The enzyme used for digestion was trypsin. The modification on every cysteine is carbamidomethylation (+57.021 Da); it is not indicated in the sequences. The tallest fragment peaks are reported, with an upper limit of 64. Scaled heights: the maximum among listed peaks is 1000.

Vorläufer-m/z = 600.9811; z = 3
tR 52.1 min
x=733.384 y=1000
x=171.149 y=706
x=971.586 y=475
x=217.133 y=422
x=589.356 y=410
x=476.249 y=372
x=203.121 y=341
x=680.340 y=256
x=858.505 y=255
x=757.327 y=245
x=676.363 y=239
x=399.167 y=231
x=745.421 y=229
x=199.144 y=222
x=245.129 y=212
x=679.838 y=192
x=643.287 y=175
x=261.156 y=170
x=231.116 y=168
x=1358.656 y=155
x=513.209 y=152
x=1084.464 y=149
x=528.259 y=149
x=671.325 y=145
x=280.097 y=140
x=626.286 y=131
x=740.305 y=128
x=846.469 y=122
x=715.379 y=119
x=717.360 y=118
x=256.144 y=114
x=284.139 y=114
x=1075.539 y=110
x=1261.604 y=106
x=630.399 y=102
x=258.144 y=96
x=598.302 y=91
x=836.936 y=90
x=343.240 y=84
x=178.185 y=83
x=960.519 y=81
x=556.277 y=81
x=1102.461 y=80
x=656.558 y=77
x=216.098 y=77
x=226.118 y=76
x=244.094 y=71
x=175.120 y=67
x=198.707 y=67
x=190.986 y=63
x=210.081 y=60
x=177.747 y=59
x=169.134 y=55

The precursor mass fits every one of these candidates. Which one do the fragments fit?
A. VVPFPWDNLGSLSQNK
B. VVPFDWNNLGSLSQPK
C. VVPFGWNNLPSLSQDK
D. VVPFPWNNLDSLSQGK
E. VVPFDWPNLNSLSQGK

(A)
Matched b and y ion counts: 11 for A, 3 for B, 3 for C, 5 for D and 6 for E.

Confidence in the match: very strong
Annotated peaks:
- a2, 171.149
- b2, 199.144
- int(LGS), 258.144
- y2, 261.156
- int(PWD), 399.167
- y4, 476.249
- int(PWDN), 513.209
- int(PFPW), 528.259
- int(PFPWD), 643.287
- y12-NH3^2, 671.325
- y6, 676.363
- y12^2, 679.838
- y12^2 iso1, 680.340
- y7-H2O, 715.379
- y7, 733.384
- int(PFPWDN), 757.327
- y8, 846.469
- y9, 960.519
- y10, 1075.539
- y11, 1261.604
- y12, 1358.656